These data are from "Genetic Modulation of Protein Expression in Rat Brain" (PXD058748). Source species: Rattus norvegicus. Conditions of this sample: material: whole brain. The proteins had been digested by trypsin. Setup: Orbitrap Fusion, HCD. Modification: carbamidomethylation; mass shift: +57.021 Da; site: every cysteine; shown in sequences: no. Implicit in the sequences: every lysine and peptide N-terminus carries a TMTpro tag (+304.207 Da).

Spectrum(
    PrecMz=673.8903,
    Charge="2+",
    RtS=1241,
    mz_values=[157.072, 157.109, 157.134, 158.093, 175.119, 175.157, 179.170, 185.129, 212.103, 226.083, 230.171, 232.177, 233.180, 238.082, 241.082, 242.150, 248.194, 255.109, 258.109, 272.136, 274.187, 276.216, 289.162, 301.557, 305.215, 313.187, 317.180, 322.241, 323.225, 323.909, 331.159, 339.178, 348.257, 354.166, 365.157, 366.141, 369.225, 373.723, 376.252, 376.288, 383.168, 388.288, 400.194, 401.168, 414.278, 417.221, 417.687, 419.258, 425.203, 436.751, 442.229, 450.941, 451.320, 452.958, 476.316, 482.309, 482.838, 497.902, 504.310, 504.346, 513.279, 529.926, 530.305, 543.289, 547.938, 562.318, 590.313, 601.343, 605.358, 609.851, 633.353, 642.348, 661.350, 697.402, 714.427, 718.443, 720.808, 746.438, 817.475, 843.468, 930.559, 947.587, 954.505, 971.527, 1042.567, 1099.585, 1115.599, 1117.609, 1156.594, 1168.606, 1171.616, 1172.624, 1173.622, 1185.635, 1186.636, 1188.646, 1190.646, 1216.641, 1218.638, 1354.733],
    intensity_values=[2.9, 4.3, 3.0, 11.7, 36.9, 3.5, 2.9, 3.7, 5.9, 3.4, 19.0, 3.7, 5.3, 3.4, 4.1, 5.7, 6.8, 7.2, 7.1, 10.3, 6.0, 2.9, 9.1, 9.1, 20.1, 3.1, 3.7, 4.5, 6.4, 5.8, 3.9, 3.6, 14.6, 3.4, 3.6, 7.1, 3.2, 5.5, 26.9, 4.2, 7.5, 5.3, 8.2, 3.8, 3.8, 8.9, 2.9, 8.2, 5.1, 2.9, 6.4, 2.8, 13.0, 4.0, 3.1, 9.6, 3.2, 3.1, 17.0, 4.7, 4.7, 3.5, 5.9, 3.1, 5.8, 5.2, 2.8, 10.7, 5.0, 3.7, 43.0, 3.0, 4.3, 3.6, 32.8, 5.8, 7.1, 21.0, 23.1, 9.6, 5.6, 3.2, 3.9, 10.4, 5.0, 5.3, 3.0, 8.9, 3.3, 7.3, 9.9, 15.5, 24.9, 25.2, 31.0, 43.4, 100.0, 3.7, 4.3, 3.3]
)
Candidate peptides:
* AQEIALQNR (0.99)
PTMs: only the fixed ones | Monoisotopic mass: 1345.7639 Da | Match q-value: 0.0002 | Taxon: Rattus norvegicus | Neutral mass: 1345.766 Da | Stretches of unproven order: none
Labelled peaks:
157.109,y1-H2O+
158.093,y1-NH3+
175.119,y1+
272.136,y2-NH3+
289.162,y2+
305.215,intact tag
313.187,ALQ internal
348.257,a1+
376.252,b1+
400.194,y3-NH3+
417.221,y3+
442.229,QEIA internal
476.316,a2+
504.310,b2+
513.279,y4-NH3+
530.305,y4+
601.343,y5+
605.358,a3+
633.353,b3+
697.402,y6-NH3+
714.427,y6+
718.443,a4+
746.438,b4+
817.475,b5+
843.468,y7+
930.559,b6+
954.505,y8-NH3+
971.527,y8+